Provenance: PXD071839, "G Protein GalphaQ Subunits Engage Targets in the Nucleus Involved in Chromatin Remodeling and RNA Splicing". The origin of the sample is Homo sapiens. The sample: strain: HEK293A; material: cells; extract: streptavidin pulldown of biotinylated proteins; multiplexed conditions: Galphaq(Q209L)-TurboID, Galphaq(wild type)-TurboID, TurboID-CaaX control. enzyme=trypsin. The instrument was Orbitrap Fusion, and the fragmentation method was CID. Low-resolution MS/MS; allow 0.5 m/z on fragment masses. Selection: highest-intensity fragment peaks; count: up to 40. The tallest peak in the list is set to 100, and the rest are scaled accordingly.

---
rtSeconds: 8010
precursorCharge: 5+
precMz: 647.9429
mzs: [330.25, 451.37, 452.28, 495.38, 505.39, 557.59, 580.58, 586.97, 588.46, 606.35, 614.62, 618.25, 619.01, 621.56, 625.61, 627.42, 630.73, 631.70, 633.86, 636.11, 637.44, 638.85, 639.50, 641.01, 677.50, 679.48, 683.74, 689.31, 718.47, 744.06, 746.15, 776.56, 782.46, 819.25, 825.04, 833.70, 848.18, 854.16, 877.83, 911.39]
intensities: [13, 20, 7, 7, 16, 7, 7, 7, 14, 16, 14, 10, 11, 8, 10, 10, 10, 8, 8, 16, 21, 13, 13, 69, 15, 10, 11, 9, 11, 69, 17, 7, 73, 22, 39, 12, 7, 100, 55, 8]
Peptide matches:
1. [TMTpro]-SLTASQDPEHSLTEYIHHLEVIQQR, probability 0.90
Calculated monoisotopic mass: 3234.6594 Da
Matched intensity: 54%
Cleavages seen: 9 of 24
Precursor neutral mass: 3234.678 Da
Stretches of unproven order: S1-L2, P8-L12, T13-E14, Y15-I16, H17-R25
Peak annotations: y9^2 580.58, y11^2 718.47, y13^2 833.70, y18^3 744.06, y19^3 782.46, y20^3 825.04, y21^3 854.16, y22^3 877.83, y23^3 911.39, b2 505.39, b3 606.35, b4 677.50, b3-H2O 588.46